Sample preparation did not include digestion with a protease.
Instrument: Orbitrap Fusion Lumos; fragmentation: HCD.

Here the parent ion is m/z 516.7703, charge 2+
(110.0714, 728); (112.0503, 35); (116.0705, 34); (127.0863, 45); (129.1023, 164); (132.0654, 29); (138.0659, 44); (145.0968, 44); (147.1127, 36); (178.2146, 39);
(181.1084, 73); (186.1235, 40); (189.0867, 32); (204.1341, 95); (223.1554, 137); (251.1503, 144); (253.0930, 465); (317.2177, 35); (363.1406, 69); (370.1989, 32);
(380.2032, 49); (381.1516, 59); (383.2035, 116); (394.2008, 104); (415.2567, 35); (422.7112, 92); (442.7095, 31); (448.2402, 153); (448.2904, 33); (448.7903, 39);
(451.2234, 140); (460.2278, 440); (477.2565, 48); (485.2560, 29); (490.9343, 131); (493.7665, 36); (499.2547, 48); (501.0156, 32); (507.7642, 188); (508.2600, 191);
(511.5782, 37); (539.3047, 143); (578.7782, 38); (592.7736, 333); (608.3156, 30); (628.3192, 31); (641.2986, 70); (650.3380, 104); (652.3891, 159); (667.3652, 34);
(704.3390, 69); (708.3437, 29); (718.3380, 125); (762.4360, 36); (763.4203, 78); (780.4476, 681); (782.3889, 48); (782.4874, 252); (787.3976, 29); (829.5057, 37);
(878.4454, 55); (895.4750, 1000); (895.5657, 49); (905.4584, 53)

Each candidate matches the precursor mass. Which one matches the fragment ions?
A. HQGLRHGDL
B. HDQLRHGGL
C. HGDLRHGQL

Final answer: B, HDQLRHGGL.

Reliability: high, 99%
Identified fragments: 110.0714 H immonium | 253.0930 b2 | 363.1406 b3-H2O | 381.1516 b3 | 383.2035 y4 | 394.2008 b6++ | 422.7112 b7++ | 442.7095 b8-NH3++ | 448.2402 y8++ | 451.2234 b8++ | 507.7642 precursor-H2O++ | 508.2600 precursor-NH3++ | 539.3047 y5 | 650.3380 b5 | 652.3891 y6 | 763.4203 y7-NH3 | 780.4476 y7 | 787.3976 b6 | 878.4454 y8-NH3 | 895.4750 y8